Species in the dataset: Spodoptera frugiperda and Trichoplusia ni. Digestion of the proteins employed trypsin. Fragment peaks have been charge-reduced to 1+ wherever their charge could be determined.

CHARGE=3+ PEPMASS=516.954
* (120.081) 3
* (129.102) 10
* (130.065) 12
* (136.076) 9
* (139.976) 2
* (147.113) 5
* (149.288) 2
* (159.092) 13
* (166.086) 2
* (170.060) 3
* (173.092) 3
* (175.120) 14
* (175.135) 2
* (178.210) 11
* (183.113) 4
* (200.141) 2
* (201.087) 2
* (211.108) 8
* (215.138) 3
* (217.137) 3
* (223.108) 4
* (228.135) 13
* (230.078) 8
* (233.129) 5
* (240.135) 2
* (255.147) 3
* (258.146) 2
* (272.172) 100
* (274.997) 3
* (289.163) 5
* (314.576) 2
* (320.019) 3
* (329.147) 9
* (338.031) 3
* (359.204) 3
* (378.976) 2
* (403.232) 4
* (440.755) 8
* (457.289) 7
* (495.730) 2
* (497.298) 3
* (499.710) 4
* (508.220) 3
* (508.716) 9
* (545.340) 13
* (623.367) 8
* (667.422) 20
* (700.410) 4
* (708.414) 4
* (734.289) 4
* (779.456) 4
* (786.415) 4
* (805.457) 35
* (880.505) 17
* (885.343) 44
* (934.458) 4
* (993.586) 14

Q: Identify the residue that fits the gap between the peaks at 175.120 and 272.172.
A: A residue mass of 97.053, that of proline (P), matches the observed gap of 97.052.

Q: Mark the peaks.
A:
- 175.12: y1
- 272.17: y2
- 623.37: y5
- 779.46: y7
- 880.51: y8
- 440.76: y8++
- 993.59: y9
- 497.30: y9++
- 403.23: y11+++
- 228.14: b2
- 255.15: y2-NH3
- 211.11: b2-NH3
- 200.14: a2
- 240.14: int TGV-H2O
- 258.15: int TGV
- 329.15: int NDV

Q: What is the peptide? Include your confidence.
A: VQNDVLTGVTHLPR
Conf.: 99%